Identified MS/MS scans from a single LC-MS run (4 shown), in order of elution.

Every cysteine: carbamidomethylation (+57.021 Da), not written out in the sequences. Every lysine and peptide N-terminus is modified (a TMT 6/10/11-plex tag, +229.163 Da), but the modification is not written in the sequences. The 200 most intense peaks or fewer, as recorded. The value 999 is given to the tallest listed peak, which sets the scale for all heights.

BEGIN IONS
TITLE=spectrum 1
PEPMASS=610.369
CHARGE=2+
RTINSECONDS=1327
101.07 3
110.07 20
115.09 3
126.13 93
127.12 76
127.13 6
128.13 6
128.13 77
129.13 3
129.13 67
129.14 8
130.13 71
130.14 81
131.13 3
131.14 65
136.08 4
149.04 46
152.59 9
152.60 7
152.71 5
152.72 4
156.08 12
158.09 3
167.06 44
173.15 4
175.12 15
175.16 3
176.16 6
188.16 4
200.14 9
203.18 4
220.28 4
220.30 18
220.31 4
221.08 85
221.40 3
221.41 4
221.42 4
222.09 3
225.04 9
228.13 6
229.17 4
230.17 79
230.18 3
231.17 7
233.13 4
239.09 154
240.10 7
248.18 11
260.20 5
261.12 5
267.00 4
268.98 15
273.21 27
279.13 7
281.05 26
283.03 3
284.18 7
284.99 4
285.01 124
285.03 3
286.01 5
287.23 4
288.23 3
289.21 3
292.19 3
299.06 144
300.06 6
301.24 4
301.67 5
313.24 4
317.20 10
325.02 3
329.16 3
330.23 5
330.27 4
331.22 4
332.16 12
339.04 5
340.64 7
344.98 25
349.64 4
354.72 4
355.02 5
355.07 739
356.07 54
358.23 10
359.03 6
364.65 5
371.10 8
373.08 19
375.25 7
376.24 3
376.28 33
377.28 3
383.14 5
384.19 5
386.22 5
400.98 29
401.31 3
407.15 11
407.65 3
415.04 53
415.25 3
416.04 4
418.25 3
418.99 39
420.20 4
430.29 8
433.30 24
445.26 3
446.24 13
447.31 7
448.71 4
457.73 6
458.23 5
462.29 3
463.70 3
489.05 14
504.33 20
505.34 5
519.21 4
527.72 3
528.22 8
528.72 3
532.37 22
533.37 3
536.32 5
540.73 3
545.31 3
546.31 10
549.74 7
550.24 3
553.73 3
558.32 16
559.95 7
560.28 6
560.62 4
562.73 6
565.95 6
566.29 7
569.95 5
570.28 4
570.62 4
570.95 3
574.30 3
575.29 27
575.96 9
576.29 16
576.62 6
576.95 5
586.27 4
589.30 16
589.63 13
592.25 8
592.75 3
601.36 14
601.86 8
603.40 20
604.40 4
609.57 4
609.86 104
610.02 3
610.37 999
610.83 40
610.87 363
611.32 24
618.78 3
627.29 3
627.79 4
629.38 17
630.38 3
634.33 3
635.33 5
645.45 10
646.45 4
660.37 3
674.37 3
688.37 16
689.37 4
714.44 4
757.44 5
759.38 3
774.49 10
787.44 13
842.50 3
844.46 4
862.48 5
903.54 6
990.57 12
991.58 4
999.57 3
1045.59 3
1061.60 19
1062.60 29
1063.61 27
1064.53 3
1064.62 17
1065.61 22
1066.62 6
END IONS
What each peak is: reporter ion 126.13, reporter ion 127.12, reporter ion 127.13, reporter ion 128.13, reporter ion 128.13, reporter ion 129.13, reporter ion 129.13, reporter ion 129.14, reporter ion 130.13, reporter ion 130.14, reporter ion 131.13, reporter ion 131.14, tag ion 230.17, tag ion M+1 231.17, a1 289.21, b1 317.20, y1 376.28, y1 M+1 377.28, a2 418.25, y2 433.30, b2 446.24, y3 532.37, y3 M+1 533.37, b3 575.29, b3 M+1 576.29, precursor-H2O^2+ 601.36, precursor-H2O^2+ M+1 601.86, precursor^2+ 610.37, precursor^2+ M+1 610.87, y4 645.45, y4 M+1 646.45, a4 660.37, b4 688.37, b4 M+1 689.37, y5 774.49, b5 787.44, b6 844.46, y6 903.54
Sequence: SEEIVGK
Est. probability: 0.90
Alternative assignments: none
Theoretical neutral mass: 1218.7225 Da | Backbone bonds with an ion: 6 of 6 | Source protein: Aldo/keto reductase (DQK91_07495, A0A6P1ZMS0) | Position in protein: 62-68 | Protein's organism: Oceanidesulfovibrio marinus

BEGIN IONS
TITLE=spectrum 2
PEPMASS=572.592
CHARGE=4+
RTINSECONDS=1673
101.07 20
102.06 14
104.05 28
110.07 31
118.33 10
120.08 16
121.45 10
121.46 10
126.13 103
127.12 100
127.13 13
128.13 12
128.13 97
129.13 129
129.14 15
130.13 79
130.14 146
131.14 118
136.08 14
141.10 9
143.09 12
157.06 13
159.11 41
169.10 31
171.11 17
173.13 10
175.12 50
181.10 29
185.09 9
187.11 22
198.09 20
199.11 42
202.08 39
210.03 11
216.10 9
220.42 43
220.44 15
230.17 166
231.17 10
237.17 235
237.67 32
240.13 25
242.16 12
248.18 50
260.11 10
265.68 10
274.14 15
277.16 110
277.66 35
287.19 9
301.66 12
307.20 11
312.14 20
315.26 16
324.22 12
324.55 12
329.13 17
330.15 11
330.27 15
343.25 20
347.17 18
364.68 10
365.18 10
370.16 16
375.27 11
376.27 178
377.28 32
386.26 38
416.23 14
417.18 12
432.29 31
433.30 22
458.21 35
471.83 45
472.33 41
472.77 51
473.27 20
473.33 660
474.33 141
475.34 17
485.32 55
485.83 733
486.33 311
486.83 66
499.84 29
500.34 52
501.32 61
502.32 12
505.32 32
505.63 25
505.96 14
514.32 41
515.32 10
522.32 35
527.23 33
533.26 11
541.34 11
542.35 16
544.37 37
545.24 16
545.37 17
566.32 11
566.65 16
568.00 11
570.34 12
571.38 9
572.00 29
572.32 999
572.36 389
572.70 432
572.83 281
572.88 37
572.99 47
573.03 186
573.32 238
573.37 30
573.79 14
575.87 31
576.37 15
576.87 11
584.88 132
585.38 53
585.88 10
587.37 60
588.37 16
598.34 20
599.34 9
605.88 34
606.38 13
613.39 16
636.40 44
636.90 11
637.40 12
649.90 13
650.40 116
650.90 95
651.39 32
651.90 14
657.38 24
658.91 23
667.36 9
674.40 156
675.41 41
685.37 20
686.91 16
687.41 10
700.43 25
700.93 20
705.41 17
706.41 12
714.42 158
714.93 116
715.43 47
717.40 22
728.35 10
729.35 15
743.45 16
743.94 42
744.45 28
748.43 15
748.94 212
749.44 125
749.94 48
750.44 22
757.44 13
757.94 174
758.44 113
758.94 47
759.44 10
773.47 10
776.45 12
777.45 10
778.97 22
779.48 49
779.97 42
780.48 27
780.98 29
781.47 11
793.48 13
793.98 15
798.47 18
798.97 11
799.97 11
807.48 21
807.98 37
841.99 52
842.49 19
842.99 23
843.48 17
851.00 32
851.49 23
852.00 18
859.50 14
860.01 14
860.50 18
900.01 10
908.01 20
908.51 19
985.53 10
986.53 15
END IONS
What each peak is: immonium Q 101.07, immonium M 104.05, reporter ion 126.13, reporter ion 127.12, reporter ion 127.13, reporter ion 128.13, reporter ion 128.13, reporter ion 129.13, reporter ion 129.14, reporter ion 130.13, reporter ion 130.14, reporter ion 131.14, SV-CO internal 159.11, SV-H2O internal 169.10, PT-CO internal 171.11, PT-H2O internal 181.10, SV internal 187.11, QS-H2O internal 198.09, PT internal 199.11, SN internal 202.08, QS internal 216.10, tag ion 230.17, tag ion M+1 231.17, y2^2+ 237.17, y2^2+ M+1 237.67, MQ internal 260.11, SVS internal 274.14, b1 287.19, PTM-H2O internal 312.14, PTM internal 330.15, y1 376.27, y1 M+1 377.28, b2 386.26, PTMQ internal 458.21, y2 473.33, y2 M+1 474.33, b5^2+ 485.83, b5^2+ M+1 486.33, b5^2+ M+2 486.83, b3 514.32, b3 M+1 515.32, PTMQS internal 545.24, y3-NH3 570.34, b7-H2O^2+ 575.87, b7-H2O^2+ M+1 576.37, b7-H2O^2+ M+2 576.87, b7^2+ 584.88, b7^2+ M+1 585.38, b7^2+ M+2 585.88, y3 587.37, y3 M+1 588.37, b4 613.39, b8^2+ 650.40, b8^2+ M+1 650.90, b8^2+ M+2 651.39, b8^2+ M+3 651.90, y4-NH3 657.38, y4 674.40, y4 M+1 675.41, KPTM internal 687.41, b9^2+ 714.42, b9^2+ M+1 714.93, b9^2+ M+2 715.43, b10-H2O^2+ 748.94, b10-H2O^2+ M+1 749.44, b10-H2O^2+ M+2 749.94, b10-H2O^2+ M+3 750.44, b10^2+ 757.94, b10^2+ M+1 758.44, b10^2+ M+2 758.94, b10^2+ M+3 759.44, y5 773.47, b11-H2O^2+ 798.47, b11-H2O^2+ M+1 798.97, b11^2+ 807.48, b11^2+ M+1 807.98, b12-H2O^2+ 841.99, b12-H2O^2+ M+1 842.49, b12-H2O^2+ M+2 842.99, y6-NH3 843.48, b12^2+ 851.00, b12^2+ M+1 851.49, b12^2+ M+2 852.00, y6 860.50, b13^2+ 908.01, b13^2+ M+1 908.51
Sequence: GVQVKPTMQSVSNPK
Est. probability: 0.99
Alternative assignments: none
Theoretical neutral mass: 2286.3338 Da | Backbone bonds with an ion: 13 of 14

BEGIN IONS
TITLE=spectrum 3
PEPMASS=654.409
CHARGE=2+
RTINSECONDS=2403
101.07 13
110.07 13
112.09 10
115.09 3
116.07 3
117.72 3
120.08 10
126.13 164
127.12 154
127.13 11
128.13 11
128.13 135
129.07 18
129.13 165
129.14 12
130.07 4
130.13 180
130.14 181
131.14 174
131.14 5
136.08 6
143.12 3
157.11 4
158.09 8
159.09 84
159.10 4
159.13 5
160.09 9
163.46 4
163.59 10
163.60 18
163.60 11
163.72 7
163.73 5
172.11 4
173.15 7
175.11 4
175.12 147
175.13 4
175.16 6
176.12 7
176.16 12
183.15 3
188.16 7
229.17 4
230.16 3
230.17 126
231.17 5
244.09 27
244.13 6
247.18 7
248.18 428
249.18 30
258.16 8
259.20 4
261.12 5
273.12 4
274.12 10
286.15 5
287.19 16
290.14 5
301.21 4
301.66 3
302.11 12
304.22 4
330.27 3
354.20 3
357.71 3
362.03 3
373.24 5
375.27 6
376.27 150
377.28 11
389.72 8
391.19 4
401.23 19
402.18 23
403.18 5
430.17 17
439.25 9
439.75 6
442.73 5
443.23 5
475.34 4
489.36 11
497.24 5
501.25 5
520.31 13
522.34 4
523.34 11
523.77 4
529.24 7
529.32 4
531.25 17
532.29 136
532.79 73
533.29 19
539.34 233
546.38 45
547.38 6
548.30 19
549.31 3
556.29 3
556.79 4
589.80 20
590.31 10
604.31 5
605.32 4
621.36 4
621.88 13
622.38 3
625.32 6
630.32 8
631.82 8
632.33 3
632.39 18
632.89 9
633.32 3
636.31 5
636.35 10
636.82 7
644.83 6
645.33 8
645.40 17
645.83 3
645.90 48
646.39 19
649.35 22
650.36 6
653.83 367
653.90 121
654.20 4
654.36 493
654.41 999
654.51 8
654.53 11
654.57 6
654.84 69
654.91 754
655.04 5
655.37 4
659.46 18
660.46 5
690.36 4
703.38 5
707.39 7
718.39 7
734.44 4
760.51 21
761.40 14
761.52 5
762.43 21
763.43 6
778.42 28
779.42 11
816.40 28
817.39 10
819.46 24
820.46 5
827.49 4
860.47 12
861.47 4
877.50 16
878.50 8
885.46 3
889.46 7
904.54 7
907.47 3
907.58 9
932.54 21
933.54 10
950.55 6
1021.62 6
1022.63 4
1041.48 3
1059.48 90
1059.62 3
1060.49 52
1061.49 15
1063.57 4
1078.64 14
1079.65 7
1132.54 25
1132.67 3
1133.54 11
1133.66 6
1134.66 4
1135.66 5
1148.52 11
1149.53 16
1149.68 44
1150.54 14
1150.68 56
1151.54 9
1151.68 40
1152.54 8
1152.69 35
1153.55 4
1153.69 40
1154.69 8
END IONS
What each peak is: immonium F 120.08, reporter ion 126.13, reporter ion 127.12, reporter ion 127.13, reporter ion 128.13, reporter ion 128.13, reporter ion 129.13, reporter ion 129.14, reporter ion 130.13, reporter ion 130.14, reporter ion 131.14, reporter ion 131.14, tag ion 230.17, tag ion M+1 231.17, a1 259.20, b1 287.19, a2 373.24, y1 376.27, y1 M+1 377.28, b2 401.23, y2 489.36, a3 520.31, y3 546.38, y3 M+1 547.38, b3 548.30, b3 M+1 549.31, a4 621.36, precursor-H2O^2+ 645.40, precursor-NH3^2+ 645.90, precursor-NH3^2+ M+1 646.39, b4 649.35, b4 M+1 650.36, precursor^2+ 654.41, y4 659.46, y4 M+1 660.46, a5 734.44, y5 760.51, y5 M+1 761.52, b5 762.43, b5 M+1 763.43, b6 819.46, b6 M+1 820.46, a7 904.54, y6 907.58, b7 932.54, b7 M+1 933.54, y7 1021.62, y7 M+1 1022.63
Sequence: GNFTLGIK
Est. probability: 0.99
Alternative assignments: none
Theoretical neutral mass: 1306.8015 Da | Backbone bonds with an ion: 7 of 7 | Source protein: Large ribosomal subunit protein uL5 (rplE, A0A6P1ZE47) | Position in protein: 126-133 | Protein's organism: Oceanidesulfovibrio marinus

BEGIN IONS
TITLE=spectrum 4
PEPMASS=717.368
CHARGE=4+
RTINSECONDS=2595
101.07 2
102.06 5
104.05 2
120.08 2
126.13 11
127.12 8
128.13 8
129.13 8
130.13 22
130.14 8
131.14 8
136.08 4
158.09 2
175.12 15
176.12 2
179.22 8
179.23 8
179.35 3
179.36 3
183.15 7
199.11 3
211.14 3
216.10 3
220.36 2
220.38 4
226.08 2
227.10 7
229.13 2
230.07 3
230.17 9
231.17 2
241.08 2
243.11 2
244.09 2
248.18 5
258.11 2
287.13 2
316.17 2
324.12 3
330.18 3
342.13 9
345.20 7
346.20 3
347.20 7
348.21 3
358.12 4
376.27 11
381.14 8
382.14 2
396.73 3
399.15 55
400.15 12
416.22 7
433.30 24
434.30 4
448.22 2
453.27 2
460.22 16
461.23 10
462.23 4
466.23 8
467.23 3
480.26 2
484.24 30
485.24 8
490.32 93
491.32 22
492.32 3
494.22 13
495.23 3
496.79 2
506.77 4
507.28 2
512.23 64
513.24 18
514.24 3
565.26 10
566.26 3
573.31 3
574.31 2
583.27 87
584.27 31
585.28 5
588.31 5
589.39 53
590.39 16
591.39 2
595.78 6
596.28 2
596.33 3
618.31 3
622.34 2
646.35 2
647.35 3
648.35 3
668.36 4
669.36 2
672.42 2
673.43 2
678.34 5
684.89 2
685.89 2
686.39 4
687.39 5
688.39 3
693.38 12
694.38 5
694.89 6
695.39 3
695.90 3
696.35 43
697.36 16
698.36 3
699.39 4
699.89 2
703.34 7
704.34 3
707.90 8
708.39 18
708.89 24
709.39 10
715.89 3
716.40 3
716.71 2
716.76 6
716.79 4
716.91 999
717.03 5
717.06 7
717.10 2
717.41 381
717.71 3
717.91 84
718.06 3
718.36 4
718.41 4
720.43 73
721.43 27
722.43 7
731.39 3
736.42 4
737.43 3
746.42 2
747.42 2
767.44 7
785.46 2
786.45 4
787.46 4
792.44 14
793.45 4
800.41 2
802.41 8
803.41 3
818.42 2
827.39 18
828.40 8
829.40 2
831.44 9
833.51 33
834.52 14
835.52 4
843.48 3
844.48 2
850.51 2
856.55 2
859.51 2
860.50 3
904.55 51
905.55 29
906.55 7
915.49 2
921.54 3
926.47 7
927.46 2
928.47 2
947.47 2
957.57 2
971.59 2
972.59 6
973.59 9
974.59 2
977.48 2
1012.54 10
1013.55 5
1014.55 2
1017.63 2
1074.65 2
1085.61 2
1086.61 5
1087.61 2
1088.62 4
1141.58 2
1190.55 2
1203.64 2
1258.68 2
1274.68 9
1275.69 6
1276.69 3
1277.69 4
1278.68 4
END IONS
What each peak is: immonium Q 101.07, immonium E 102.06, reporter ion 126.13, reporter ion 127.12, reporter ion 128.13, reporter ion 129.13, reporter ion 130.13, reporter ion 130.14, reporter ion 131.14, immonium Y 136.08, y1-NH3 158.09, y1 175.12, y1 M+1 176.12, tag ion 230.17, tag ion M+1 231.17, y2-NH3 287.13, y9^2+ 506.77, y9^2+ M+1 507.28, y5 588.31, b4 622.34, b5 693.38, b5 M+1 694.38, y6 703.34, y6 M+1 704.34, b6 792.44, b6 M+1 793.45, y7 802.41, y7 M+1 803.41, y8 915.49, y9 1012.54, y9 M+1 1013.55, y9 M+2 1014.55, y10 1141.58
Sequence: YTAGAVLSQAYNQEEPIVDANVER
Est. probability: 0.90
Alternative assignments: none
Theoretical neutral mass: 2865.4348 Da | Backbone bonds with an ion: 10 of 23 | Source protein: Adenine DNA glycosylase (mutY, A0ABX6NHL4) | Position in protein: 120-143 | Protein's organism: Oceanidesulfovibrio marinus
Likely also present: DDILVGLETAR (2+, m/z 715.91): y3 347.20, b2 460.22, b3 573.31, y6 646.35, b4 686.39, b5 785.46, y9 971.59, y10 1086.61

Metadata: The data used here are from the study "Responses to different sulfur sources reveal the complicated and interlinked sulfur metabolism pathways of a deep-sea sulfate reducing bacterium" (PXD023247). The sample was taken from Oceanidesulfovibrio marinus. Sample details: run type: fraction series; strain: CS1; material: cells. The proteins underwent trypsin digestion. MS/MS on Q Exactive Plus, fragmentation by HCD.